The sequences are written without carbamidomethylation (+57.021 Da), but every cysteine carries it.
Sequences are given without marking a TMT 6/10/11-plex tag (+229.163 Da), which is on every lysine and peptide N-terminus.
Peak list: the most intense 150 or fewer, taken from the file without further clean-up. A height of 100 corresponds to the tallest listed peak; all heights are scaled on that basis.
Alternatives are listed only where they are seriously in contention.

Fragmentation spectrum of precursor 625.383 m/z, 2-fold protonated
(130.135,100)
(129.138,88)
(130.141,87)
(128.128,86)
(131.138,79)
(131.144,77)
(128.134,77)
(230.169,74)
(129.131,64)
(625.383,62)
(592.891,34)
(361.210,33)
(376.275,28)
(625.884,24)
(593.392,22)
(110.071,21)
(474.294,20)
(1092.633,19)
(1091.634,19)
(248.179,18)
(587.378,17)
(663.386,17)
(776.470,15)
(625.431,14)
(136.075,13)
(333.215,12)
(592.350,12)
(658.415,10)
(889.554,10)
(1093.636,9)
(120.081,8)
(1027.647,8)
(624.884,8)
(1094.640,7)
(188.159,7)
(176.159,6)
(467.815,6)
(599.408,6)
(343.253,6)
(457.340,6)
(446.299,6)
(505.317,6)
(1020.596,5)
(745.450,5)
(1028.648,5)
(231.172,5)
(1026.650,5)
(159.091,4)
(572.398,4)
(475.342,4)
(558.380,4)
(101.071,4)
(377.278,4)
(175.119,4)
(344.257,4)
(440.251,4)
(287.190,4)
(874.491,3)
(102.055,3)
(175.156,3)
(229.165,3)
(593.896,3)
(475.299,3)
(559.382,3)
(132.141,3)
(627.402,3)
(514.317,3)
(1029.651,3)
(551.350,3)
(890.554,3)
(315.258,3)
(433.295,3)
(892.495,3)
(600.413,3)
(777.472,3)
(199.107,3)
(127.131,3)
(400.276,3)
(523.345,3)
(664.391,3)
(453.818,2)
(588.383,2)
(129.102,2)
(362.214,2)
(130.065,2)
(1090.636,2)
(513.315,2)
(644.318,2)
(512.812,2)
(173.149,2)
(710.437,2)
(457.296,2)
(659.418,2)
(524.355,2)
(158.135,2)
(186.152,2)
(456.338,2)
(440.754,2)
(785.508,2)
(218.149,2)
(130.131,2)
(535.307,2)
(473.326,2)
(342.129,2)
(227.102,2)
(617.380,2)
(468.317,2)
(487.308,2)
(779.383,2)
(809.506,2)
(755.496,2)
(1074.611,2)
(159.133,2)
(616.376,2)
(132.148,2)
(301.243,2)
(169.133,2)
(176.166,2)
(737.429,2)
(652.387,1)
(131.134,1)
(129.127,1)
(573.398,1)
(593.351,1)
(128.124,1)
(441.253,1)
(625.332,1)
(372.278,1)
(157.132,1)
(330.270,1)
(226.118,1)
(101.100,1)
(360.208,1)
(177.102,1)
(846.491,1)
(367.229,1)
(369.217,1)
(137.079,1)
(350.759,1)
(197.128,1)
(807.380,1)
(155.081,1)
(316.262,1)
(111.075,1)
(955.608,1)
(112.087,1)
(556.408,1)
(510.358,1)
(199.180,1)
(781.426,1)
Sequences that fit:
1. MILASEK (prob. 0.99)
PTMs: only the fixed ones; Chemical formula: C50[13C]8H102N10[15N]2O15S; Monoisotopic mass: 1248.7517 Da; Explained intensity: 72%; Cleavages seen: 6 of 6; Protein match: Pre-mRNA-splicing factor ATP-dependent RNA helicase DHX16 (DHX16, O60231); Protein positions: 827-833; Measured neutral mass: 1248.751 Da; Order not fixed by the main ion series: none
Annotated peaks:
imm E: 102.055
tag reporter: 127.131
tag reporter: 128.124
tag reporter: 128.128
tag reporter: 128.134
tag reporter: 129.127
tag reporter: 129.131
tag reporter: 129.138
tag reporter: 130.131
tag reporter: 130.135
tag reporter: 130.141
tag reporter: 131.134
tag reporter: 131.138
tag reporter: 131.144
tag reporter M+1: 132.141
tag reporter M+1: 132.148
tag ion: 230.169
tag ion M+1: 231.172
a_1: 333.215
b_1: 361.210
b_1 M+1: 362.214
y_1: 376.275
y_1 M+1: 377.278
a_2: 446.299
b_2: 474.294
b_2 M+1: 475.299
y_2-H2O: 487.308
y_2: 505.317
b_3: 587.378
b_3 M+1: 588.383
y_3: 592.350
y_3 M+1: 593.351
parent-H2O++: 616.376
parent++: 625.383
parent++ M+1: 625.884
b_4: 658.415
b_4 M+1: 659.418
y_4: 663.386
y_4 M+1: 664.391
b_5: 745.450
y_5: 776.470
y_5 M+1: 777.472
a_6: 846.491
b_6: 874.491
y_6: 889.554
y_6 M+1: 890.554

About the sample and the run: Species sampled: Homo sapiens. Recorded for this sample: strain: A549; material: cells; time: 3 days after transfection; medium: DMEM with 10% fetal calf serum; mixed conditions: siControl and siKMT9alpha knock-down, 4 replicates each. Enzyme used for proteolysis: trypsin. The instrument in this experiment was Q Exactive; ions were fragmented by HCD.